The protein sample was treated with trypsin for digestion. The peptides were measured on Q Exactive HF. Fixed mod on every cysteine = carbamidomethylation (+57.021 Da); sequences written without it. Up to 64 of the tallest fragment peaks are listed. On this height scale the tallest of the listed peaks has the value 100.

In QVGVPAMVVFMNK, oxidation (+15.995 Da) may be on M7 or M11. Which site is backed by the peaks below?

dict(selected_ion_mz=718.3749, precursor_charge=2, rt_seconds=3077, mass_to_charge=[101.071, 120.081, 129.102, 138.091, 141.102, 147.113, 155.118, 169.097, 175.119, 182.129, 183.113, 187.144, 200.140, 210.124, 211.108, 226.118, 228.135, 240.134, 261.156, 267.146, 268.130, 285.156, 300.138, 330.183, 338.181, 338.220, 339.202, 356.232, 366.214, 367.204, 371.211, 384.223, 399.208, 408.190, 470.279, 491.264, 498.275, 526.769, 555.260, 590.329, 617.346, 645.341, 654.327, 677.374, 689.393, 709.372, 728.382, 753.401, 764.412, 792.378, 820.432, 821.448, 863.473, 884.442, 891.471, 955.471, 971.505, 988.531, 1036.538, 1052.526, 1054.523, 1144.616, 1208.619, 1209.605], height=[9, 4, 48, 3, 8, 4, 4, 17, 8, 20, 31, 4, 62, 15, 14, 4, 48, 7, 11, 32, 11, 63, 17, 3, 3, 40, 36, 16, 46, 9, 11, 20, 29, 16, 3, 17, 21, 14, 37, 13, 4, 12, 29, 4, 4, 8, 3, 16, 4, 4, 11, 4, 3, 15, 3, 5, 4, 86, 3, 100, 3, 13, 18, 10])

A modification at M11 accounts for y4 at 555.260, y5 at 654.327 and y6 at 753.401, whereas one at M7 does not. Result: site M11, QVGVPAMVVFM[+15.9949]NK.

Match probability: 0.99
Ion assignments: 147.11 y1; 261.16 y2; 408.19 y3; 555.26 y4; 654.33 y5; 753.40 y6; 884.44 y7; 955.47 y8; 1052.53 y9; 526.77 y9^2; 1208.62 y11; 228.14 b2; 285.16 b3; 384.22 b4; 129.10 y1-H2O; 491.26 y4-CH4SO; 590.33 y5-CH4SO; 689.39 y6-CH4SO; 891.47 y8-CH4SO; 988.53 y9-CH4SO; 1144.62 y11-CH4SO; 210.12 b2-H2O; 211.11 b2-NH3; 267.15 b3-H2O; 268.13 b3-NH3; 366.21 b4-H2O; 367.20 b4-NH3; 764.41 b8-H2O; 863.47 b9-H2O; 101.07 a1; 200.14 a2; 356.23 a4; 709.37 precursor-H2O^2; 141.10 internal-PA-CO; 169.10 internal-PA; 300.14 internal-PAM; 330.18 internal-MVV; 399.21 internal-VPAM; 498.28 internal-PAMVV; 645.34 internal-PAMVVF; 120.08 immonium F